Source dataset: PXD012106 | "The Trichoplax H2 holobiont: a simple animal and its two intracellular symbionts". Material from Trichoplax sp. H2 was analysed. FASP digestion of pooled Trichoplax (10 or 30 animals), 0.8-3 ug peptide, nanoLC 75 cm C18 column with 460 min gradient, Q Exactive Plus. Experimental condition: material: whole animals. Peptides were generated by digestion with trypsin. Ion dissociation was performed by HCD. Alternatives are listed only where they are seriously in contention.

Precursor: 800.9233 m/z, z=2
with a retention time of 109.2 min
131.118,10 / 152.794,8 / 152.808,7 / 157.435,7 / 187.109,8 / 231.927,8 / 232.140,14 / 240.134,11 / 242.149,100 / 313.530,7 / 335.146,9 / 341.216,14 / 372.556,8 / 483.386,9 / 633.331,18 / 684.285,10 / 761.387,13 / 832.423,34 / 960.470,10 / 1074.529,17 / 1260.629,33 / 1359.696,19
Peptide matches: {"IQVSVNQAQSNTVGR": "confident, 99%"}
Error: -0.5 ppm
Share of listed intensity explained: 72%
Cleavages seen: 8 of 14
Protein: Enhancer of mRNA-decapping protein 4 WD40 repeat region domain-containing protein (TRIADDRAFT_59925, B3S6T8)
Order taken from the database: I1-Q2, S4-V5, S10-V13, G14-R15
Peak identities: 232.140 [y2], 242.149 [b2], 341.216 [b3], 633.331 [y6], 761.387 [y7], 832.423 [y8], 960.470 [y9], 1074.529 [y10], 1260.629 [y12], 1359.696 [y13]